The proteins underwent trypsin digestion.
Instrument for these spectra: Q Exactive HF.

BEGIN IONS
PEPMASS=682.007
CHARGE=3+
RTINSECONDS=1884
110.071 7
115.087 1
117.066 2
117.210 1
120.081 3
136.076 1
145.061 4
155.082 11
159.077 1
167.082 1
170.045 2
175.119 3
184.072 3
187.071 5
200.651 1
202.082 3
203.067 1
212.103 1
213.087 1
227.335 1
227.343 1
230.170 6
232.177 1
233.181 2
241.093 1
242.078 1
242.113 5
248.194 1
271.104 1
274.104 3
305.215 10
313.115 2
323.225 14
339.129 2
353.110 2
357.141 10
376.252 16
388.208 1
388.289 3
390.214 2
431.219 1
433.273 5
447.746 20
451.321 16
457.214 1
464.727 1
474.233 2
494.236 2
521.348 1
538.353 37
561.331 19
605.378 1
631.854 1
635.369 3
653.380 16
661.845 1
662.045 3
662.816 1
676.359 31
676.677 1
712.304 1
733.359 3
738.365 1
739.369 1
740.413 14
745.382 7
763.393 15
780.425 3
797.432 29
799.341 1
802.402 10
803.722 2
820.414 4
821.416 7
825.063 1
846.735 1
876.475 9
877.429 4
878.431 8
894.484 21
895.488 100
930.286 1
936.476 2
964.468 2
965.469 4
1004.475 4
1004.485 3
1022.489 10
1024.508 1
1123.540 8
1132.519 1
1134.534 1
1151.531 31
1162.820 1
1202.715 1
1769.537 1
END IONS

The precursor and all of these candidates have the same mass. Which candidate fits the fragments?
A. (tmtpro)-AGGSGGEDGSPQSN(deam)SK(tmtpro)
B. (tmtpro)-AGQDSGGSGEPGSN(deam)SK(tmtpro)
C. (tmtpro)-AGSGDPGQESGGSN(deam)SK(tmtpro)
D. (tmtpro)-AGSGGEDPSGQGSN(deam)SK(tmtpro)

The answer is B, (tmtpro)-AGQDSGGSGEPGSN(deam)SK(tmtpro). Matched ions (b and y): 7 for A, 15 for B, 7 for C and 9 for D.

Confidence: 99%
Matched peaks: 117.07 SG-CO internal, 145.06 SG internal, 155.08 PG internal, 159.08 GE-CO internal, 184.07 SGG-H2O internal, 187.07 GE internal, 202.08 SGG internal, 203.07 DS internal, 242.11 PGS internal, 274.10 SGE internal, 305.22 cleaved tag, 357.14 PGSN(deam) internal, 376.25 b1, 390.21 y5-H2O 2+, 433.27 b2, 447.75 y6 2+, 451.32 y1, 538.35 y2, 561.33 b3, 635.37 y3-H2O, 653.38 y3, 676.36 b4, 740.41 y4, 745.38 b5-H2O, 763.39 b5, 797.43 y5, 802.40 b6-H2O, 820.41 b6, 876.48 y6-H2O, 877.43 b7, 894.48 y6, 936.48 a8, 964.47 b8, 1132.52 b10-H2O